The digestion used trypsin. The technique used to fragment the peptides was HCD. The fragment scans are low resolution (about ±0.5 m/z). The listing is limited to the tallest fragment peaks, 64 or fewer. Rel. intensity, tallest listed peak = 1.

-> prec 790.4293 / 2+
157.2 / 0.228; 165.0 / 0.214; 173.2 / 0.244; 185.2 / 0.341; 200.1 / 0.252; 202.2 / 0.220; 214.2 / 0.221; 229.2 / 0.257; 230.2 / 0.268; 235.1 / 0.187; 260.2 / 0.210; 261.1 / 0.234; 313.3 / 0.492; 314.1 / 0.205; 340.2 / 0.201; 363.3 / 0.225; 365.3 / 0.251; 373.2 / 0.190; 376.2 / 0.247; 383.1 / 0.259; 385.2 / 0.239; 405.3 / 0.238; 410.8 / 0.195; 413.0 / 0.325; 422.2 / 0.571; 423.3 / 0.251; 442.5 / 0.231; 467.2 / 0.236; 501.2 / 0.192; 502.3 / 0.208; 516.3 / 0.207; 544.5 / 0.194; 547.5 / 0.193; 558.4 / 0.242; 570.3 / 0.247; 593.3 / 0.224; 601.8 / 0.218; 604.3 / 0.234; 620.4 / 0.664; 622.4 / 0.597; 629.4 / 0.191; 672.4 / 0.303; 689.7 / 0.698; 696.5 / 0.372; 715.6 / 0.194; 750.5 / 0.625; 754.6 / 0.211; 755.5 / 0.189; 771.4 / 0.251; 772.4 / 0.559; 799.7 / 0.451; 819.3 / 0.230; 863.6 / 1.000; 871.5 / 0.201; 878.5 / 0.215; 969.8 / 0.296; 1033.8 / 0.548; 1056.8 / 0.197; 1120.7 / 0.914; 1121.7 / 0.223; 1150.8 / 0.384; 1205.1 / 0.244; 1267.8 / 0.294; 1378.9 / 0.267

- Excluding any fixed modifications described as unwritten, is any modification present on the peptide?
  Yes. Mods: oxidation on M13.

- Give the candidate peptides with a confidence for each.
  LAQFSGILQSLGM(ox)AK
Confidence: firm

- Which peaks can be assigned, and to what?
  - 157.2: a2
- 185.2: b2
- 313.3: b3
- 365.3: y3
- 405.3: y4-NH3
- 422.2: y4
- 547.5: b5
- 604.3: b6
- 622.4: y6
- 750.5: y7
- 863.6: y8
- 1033.8: y10
- 1120.7: y11
- 1121.7: y11 M+1
- 1267.8: y12

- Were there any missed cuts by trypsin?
  Missed sites: 0.